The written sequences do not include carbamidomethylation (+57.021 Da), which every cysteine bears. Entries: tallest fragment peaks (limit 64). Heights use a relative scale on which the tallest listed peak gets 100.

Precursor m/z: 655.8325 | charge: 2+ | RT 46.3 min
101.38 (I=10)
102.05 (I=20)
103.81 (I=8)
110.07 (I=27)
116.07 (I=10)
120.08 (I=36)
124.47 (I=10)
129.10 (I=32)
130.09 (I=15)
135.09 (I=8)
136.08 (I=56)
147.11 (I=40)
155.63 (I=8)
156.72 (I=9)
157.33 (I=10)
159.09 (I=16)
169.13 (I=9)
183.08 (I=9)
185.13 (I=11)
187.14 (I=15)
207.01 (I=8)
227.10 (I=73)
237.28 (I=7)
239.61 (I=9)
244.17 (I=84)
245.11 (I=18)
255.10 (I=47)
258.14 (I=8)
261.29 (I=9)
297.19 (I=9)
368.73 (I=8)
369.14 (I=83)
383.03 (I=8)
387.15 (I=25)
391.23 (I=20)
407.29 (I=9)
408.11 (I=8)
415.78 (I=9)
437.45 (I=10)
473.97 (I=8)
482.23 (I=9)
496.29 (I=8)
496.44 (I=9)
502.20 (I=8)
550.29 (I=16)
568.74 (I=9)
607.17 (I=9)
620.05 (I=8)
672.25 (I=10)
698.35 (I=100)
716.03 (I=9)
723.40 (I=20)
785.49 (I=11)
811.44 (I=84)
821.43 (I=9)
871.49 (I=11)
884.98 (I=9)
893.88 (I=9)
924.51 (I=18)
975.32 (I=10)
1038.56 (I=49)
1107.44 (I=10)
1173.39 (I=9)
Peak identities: [(102.05, "imm. E"), (116.07, "a1+"), (120.08, "imm. F"), (129.10, "y1-H2O+"), (130.09, "y1-NH3+"), (136.08, "imm. Y"), (147.11, "y1+"), (244.17, "y2+"), (245.11, "a2+"), (255.10, "b2-H2O+"), (258.14, "int LGS"), (369.14, "b3-H2O+"), (387.15, "b3+"), (391.23, "y3+"), (482.23, "b4-H2O+"), (698.35, "y6+"), (811.44, "y7+"), (924.51, "y8+"), (1038.56, "y9+")]
First choice: (ac)-TENLLGSYFPK
Conf.: 0.99
Other possibilities: none found
Calculated monoisotopic mass: 1309.6554 Da
Precursor error: -3.8 ppm
Measured neutral mass: 1309.650 Da
Stretches of unproven order: T1-E2, G6-Y8

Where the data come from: Source organism: Homo sapiens. The sample was digested using trypsin. Fragmentation = HCD.